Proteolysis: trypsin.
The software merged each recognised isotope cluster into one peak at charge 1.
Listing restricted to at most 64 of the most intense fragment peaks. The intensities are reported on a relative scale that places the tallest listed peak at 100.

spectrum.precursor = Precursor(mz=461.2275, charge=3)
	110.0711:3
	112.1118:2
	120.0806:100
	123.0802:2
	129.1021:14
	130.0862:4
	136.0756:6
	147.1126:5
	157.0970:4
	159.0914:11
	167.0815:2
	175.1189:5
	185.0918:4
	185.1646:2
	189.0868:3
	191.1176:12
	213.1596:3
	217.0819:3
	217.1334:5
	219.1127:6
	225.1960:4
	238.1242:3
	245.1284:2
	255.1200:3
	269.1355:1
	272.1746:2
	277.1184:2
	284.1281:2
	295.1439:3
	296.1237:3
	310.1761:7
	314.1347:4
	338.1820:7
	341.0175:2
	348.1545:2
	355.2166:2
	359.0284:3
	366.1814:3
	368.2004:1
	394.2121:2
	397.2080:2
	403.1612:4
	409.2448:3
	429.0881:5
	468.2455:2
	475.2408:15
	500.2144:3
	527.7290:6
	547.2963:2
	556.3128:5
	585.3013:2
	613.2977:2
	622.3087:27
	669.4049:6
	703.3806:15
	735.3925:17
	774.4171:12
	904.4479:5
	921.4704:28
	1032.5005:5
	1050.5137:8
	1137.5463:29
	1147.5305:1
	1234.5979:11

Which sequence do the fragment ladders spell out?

For the precursor at m/z 461.2275 in charge state 3+, the neutral mass is 1380.661 Da.

y series, read from the C-terminus, beginning at water plus a proton (19.018):
y1 175.1189: +156.1011 = R
y2 338.1820: +163.0631 = Y
y3 475.2408: +137.0588 = H
y4 622.3087: +147.0679 = F
y5 735.3925: +113.0838 = L/I
y6 921.4704: +186.0779 = W
y7 1050.5137: +129.0433 = E
y8 1137.5463: +87.0326 = S
y9 1234.5979: +97.0516 = P
Delta mass, final y ion to intact peptide (MH+): 147.07 = F

The assignment is FPSEWLFHYR, and calculation gives its mass as 1380.662 Da. The steps do not tell L from I, so the letters chosen there are not shown by the ladders.

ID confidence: firm
What each peak is: y1 = 175.1189, y2 = 338.1820, y3 = 475.2408, y3++ = 238.1242, y4 = 622.3087, y5 = 735.3925, y5++ = 368.2004, y6 = 921.4704, y7 = 1050.5137, y8 = 1137.5463, y9 = 1234.5979, b2 = 245.1284, y6-NH3 = 904.4479, y7-H2O = 1032.5005, a2 = 217.1334, int PS-CO = 157.0970, int PS-H2O = 167.0815, int PS = 185.0918, int SE-CO = 189.0868, int SE = 217.0819, int PSE-H2O = 296.1237, int PSE = 314.1347, int SEW = 403.1612, int PSEW = 500.2144, int PSEWL = 613.2977, H immonium = 110.0711, F immonium = 120.0806, Y immonium = 136.0756, W immonium = 159.0914